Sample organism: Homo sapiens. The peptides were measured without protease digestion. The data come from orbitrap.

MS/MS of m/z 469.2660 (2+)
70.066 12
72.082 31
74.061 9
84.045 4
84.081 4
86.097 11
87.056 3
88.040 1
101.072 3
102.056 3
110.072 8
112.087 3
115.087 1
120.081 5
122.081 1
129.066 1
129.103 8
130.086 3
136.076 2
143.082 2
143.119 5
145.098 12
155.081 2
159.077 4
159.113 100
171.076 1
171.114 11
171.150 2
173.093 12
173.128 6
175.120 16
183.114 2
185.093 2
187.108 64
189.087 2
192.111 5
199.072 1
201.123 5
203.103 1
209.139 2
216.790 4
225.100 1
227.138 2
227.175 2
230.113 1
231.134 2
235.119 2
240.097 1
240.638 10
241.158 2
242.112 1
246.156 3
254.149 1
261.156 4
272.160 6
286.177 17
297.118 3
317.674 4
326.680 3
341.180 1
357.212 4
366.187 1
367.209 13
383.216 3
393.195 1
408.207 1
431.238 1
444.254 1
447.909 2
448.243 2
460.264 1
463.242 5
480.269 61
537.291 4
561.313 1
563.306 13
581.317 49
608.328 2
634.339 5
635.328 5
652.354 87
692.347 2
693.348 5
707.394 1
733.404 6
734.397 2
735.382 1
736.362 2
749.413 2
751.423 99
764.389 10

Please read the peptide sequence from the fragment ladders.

The neutral mass calculated from the precursor m/z 469.2660 and charge 2+ is 936.517 Da.

From a start of water plus a proton (19.018), the y ions read from the C-terminal end:
y1 175.120: +156.102 = R
y2 246.156: +71.036 = A
y3 383.216: +137.060 = H
y4 480.269: +97.053 = P
y5 581.317: +101.048 = T
y6 652.354: +71.037 = A
y7 751.423: +99.069 = V
What remains between the final y ion and the whole peptide (MH+)? 186.10 = a gap that could be S + V

Starting from a proton (1.007), the b series reads from the N-terminus:
b2 187.108: +186.101 = a gap that could be S + V
b3 286.177: +99.069 = V
b4 357.212: +71.035 = A

That gives [gap 186.101]VATPHAR; these steps do not settle the rest.

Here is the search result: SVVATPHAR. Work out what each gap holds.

186.101 Da is SV, whose residues add up to 186.100.
Peptide mass: 936.514 Da (calculated).

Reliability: 99%
Ions assigned:
ion	m/z
immonium P	70.066
immonium V	72.082
immonium T	74.061
immonium H	110.072
immonium R-NH3	112.087
internal VA-CO	143.119
internal AT-CO	145.098
internal AT-H2O	155.081
a2	159.113
internal VA	171.114
internal AT	173.093
y1	175.120
b2	187.108
internal PH	235.119
y4^2	240.638
y2	246.156
internal VAT-H2O	254.149
internal VAT	272.160
b3	286.177
y6-H2O^2	317.674
y6^2	326.680
b4	357.212
y3-NH3	366.187
y7-H2O^2	367.209
y3	383.216
precursor-H2O^2	460.264
y4-NH3	463.242
y4	480.269
y5-H2O	563.306
y5	581.317
y6-H2O	634.339
y6-NH3	635.328
y6	652.354
y7-NH3	734.397
y7	751.423